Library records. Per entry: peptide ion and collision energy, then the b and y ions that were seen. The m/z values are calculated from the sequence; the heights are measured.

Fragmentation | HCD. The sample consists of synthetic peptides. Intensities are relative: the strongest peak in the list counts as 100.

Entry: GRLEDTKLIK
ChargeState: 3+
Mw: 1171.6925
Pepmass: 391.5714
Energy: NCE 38
mz_values: [147.113, 214.130, 260.197, 301.715, 327.214, 373.281, 456.257, 457.259, 501.376, 571.283, 672.331, 800.426, 913.510]
intensity_values: [55, 34, 25, 4, 14, 21, 35, 15, 10, 100, 15, 17, 2]
annotation: ["y1", "b2", "y2", "y5²⁺", "b3", "y3", "b4", "b8²⁺", "y4", "b5", "b6", "b7", "b8"]

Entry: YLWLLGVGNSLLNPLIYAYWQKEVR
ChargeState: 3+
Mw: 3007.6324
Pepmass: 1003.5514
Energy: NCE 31
mz_values: [175.119, 274.187, 277.155, 463.234, 576.318, 659.383, 840.449, 845.463, 1008.526, 1079.563, 1082.581, 1103.588, 1160.626, 1242.627, 1355.711, 1565.848, 1679.890]
intensity_values: [35, 22, 52, 79, 52, 30, 29, 37, 25, 51, 43, 20, 34, 100, 25, 87, 41]
annotation: ["y1", "y2", "b2", "b3", "b4", "y5", "y13²⁺", "y6", "y7", "y8", "y18²⁺", "b10", "y20²⁺", "y9", "y10", "y12", "y13"]

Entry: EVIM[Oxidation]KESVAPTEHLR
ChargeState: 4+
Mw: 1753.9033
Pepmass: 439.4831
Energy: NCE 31
mz_values: [175.119, 213.135, 229.118, 251.473, 288.203, 328.180, 376.706, 412.225, 425.262, 471.910, 505.275, 509.605, 554.305, 633.844, 655.352, 752.405, 823.442]
intensity_values: [17, 6, 2, 5, 8, 5, 100, 35, 24, 6, 2, 2, 27, 5, 44, 63, 11]
annotation: ["y1", "y3²⁺", "b2", "y6³⁺", "y2", "y5²⁺", "y6²⁺", "y7²⁺", "y3", "y12³⁺", "y9²⁺", "y13³⁺", "y4", "y11²⁺", "y5", "y6", "y7"]

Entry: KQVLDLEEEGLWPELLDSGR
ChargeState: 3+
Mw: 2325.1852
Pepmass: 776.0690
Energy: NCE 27
mz_values: [175.119, 232.140, 319.172, 356.229, 434.199, 443.735, 469.313, 536.775, 542.780, 547.283, 571.290, 584.340, 627.832, 660.367, 686.349, 697.424, 720.872, 789.410, 826.467, 886.463, 955.509, 1072.542, 1084.552, 1141.573, 1185.626, 1242.648, 1254.658, 1440.737]
intensity_values: [1, 1, 8, 1, 6, 50, 2, 18, 2, 8, 6, 3, 4, 10, 4, 2, 12, 8, 5, 100, 3, 16, 3, 16, 2, 2, 35, 12]
annotation: ["y1", "y2", "y3", "b3", "y4", "y8²⁺", "b4", "y9²⁺", "b9²⁺", "y5", "b10²⁺", "b5", "b11²⁺", "y6", "y12²⁺", "b6", "b12²⁺", "y7", "b7", "y8", "b8", "y9", "b9", "b10", "y10", "y11", "b11", "b12"]

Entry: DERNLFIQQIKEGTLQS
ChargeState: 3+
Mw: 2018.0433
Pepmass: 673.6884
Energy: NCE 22
mz_values: [106.050, 234.108, 347.193, 388.190, 444.732, 508.762, 566.304, 572.791, 628.305, 629.333, 757.902, 762.399, 775.373, 786.412, 836.936, 875.483, 888.457, 893.478, 957.508, 1016.516, 1257.659]
intensity_values: [45, 59, 10, 37, 20, 40, 12, 69, 28, 52, 17, 34, 69, 29, 71, 24, 58, 100, 14, 17, 14]
annotation: ["y1", "y2", "y3", "b6²⁺", "b7²⁺", "b8²⁺", "y10²⁺", "b9²⁺", "b5", "b10²⁺", "b12²⁺", "y7", "b6", "b13²⁺", "b14²⁺", "y8", "b7", "b15²⁺", "b16²⁺", "b8", "b10"]

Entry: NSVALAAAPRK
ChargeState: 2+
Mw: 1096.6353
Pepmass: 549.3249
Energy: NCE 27
mz_values: [147.113, 202.082, 301.151, 363.735, 372.188, 399.253, 400.267, 448.787, 471.304, 485.272, 492.303, 542.341, 556.309, 613.378, 627.346, 698.383, 726.462, 797.499, 896.568]
intensity_values: [3, 24, 50, 2, 37, 8, 16, 22, 27, 15, 11, 54, 6, 82, 2, 3, 56, 100, 18]
annotation: ["y1", "b2", "b3", "y7²⁺", "b4", "y8²⁺", "y3", "y9²⁺", "y4", "b5", "y10²⁺", "y5", "b6", "y6", "b7", "b8", "y7", "y8", "y9"]

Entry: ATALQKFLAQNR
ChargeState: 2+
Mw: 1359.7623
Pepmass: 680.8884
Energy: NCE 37
mz_values: [173.092, 175.119, 244.129, 289.162, 357.213, 417.220, 438.756, 485.272, 488.258, 502.785, 559.327, 594.846, 601.342, 613.367, 645.370, 748.410, 760.435, 873.519, 876.505, 1004.564, 1117.648, 1188.685]
intensity_values: [15, 16, 29, 7, 12, 10, 6, 3, 35, 2, 3, 3, 49, 1, 2, 100, 4, 2, 77, 54, 14, 9]
annotation: ["b2", "y1", "b3", "y2", "b4", "y3", "y7²⁺", "b5", "y4", "y8²⁺", "y9²⁺", "y10²⁺", "y5", "b6", "y11²⁺", "y6", "b7", "b8", "y7", "y8", "y9", "y10"]

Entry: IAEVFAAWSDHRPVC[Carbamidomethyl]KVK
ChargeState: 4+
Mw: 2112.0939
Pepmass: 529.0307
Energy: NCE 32
mz_values: [147.113, 185.128, 246.181, 314.171, 374.276, 409.221, 413.239, 443.768, 471.247, 494.926, 512.298, 518.605, 534.307, 560.308, 567.628, 569.811, 600.651, 613.327, 623.314, 631.345, 643.665, 667.344, 692.344, 702.382, 706.367, 730.428, 741.885, 777.404, 850.938, 900.472, 1023.588]
intensity_values: [23, 48, 8, 13, 3, 2, 4, 3, 9, 9, 64, 6, 8, 2, 20, 10, 10, 54, 7, 5, 6, 13, 7, 3, 70, 9, 85, 95, 100, 27, 10]
annotation: ["y1", "b2", "y2", "b3", "y3", "y10³⁺", "b4", "y7²⁺", "y11³⁺", "y12³⁺", "y8²⁺", "y13³⁺", "y4", "b5", "y14³⁺", "y9²⁺", "y15³⁺", "y10²⁺", "b16³⁺", "b6", "y16³⁺", "y17³⁺", "b12²⁺", "b7", "y11²⁺", "y6", "y12²⁺", "y13²⁺", "y14²⁺", "y15²⁺", "y8"]

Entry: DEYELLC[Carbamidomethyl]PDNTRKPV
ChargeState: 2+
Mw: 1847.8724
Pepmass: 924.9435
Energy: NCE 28
mz_values: [215.139, 245.077, 343.234, 408.140, 463.756, 499.335, 537.183, 543.772, 650.267, 656.856, 714.426, 721.377, 763.351, 802.909, 817.878, 829.453, 866.404, 867.430, 923.382, 926.505, 1086.536, 1199.620, 1312.704, 1441.747]
intensity_values: [20, 17, 4, 19, 2, 4, 51, 11, 43, 16, 19, 9, 22, 15, 2, 3, 3, 11, 11, 100, 76, 32, 12, 2]
annotation: ["y2", "b2", "y3", "b3", "y8²⁺", "y4", "b4", "y9²⁺", "b5", "y11²⁺", "y6", "y12²⁺", "b6", "y13²⁺", "b13²⁺", "y7", "b14²⁺", "y14²⁺", "b7", "y8", "y9", "y10", "y11", "y12"]